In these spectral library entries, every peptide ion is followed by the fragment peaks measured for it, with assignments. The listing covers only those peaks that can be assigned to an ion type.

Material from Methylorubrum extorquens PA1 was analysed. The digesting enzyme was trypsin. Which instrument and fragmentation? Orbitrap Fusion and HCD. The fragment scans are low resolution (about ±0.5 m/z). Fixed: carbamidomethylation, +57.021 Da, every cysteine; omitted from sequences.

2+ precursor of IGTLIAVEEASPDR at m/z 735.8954
171.11 = 16% (b2)
175.18 = 16% (y1)
254.08 = 24% (b3-H2O)
272.05 = 35% (b3)
357.28 = 24% (a4)
367.18 = 29% (b4-H2O)
385.24 = 41% (b4)
387.19 = 25% (y3)
470.43 = 22% (a5)
474.19 = 23% (y4)
480.44 = 25% (b5-H2O)
487.26 = 8% (y9²⁺)
498.42 = 11% (b5)
545.20 = 17% (y5)
551.35 = 23% (b6-H2O)
569.30 = 14% (b6)
674.33 = 15% (y6)
727.24 = 57% (precursor-H2O²⁺)
803.38 = 50% (y7)
804.43 = 12% (y7 isotope)
902.49 = 50% (y8)
903.48 = 17% (y8 isotope)
973.56 = 100% (y9)
974.45 = 19% (y9 isotope)
1086.54 = 54% (y10)
1087.69 = 16% (y10 isotope)
Match confidence: 99%

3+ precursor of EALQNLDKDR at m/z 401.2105
157.16 = 31% (y1-H2O)
175.09 = 80% (y1)
183.09 = 38% (b2-H2O)
273.13 = 8% (y2-NH3)
290.09 = 29% (y2)
296.13 = 12% (b3-H2O)
323.57 = 31% (y5²⁺)
380.82 = 53% (y6²⁺)
418.22 = 80% (y3)
419.34 = 14% (y3 isotope)
444.85 = 34% (y7²⁺)
501.42 = 42% (y8²⁺)
515.34 = 11% (y4-H2O)
533.28 = 100% (y4)
534.31 = 28% (y4 isotope)
646.39 = 42% (y5)
647.39 = 10% (y5 isotope)
760.51 = 48% (y6)
761.54 = 18% (y6 isotope)
871.47 = 13% (y7-NH3)
Match confidence: 99%